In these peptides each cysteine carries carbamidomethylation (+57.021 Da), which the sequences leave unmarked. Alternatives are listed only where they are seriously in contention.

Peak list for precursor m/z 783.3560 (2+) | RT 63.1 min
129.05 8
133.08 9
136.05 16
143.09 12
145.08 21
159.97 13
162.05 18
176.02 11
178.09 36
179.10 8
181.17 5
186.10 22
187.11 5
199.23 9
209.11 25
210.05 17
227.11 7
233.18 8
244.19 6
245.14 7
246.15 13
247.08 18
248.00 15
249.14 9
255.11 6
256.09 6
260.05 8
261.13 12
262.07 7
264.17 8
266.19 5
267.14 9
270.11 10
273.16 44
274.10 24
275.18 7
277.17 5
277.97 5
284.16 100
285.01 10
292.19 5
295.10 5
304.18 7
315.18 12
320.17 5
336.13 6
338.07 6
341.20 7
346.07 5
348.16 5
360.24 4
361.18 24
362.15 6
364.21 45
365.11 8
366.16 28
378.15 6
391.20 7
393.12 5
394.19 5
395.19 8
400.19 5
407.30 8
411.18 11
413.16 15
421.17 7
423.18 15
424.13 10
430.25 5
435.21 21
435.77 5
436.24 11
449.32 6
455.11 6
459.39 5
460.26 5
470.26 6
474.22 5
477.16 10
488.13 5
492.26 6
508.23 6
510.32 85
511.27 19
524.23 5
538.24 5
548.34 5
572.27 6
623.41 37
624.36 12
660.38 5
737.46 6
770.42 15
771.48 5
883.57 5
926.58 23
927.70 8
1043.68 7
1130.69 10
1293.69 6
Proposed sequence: SGQYSCIFLPEHAG
Chance of being right: 99%
Could also be: nothing close
Molecular formula: C69H100N18O22S
Theoretical neutral mass: 1564.6980 Da
Precursor mass error: -0.4 ppm
Cleavages seen: 9 of 13
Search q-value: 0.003
Neutral mass: 1564.697 Da
Fragment matches: 129.05 y2-H2O | 136.05 Y immonium | 145.08 b2 | 245.14 a3 | 255.11 b3-H2O | 256.09 b3-NH3 | 266.19 y3-H2O | 267.14 y3-NH3 | 273.16 b3 | 284.16 y3 | 395.19 y4-H2O | 413.16 y4 | 436.24 b4 | 492.26 y5-H2O | 510.32 y5 | 511.27 y5 isotope | 623.41 y6 | 624.36 y6 isotope | 770.42 y7 | 771.48 y7 isotope | 883.57 y8 | 1130.69 y10 | 1293.69 y11

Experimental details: Digestion enzyme: trypsin. Fragmentation used: HCD. Fragment m/z values are accurate only to about 0.5.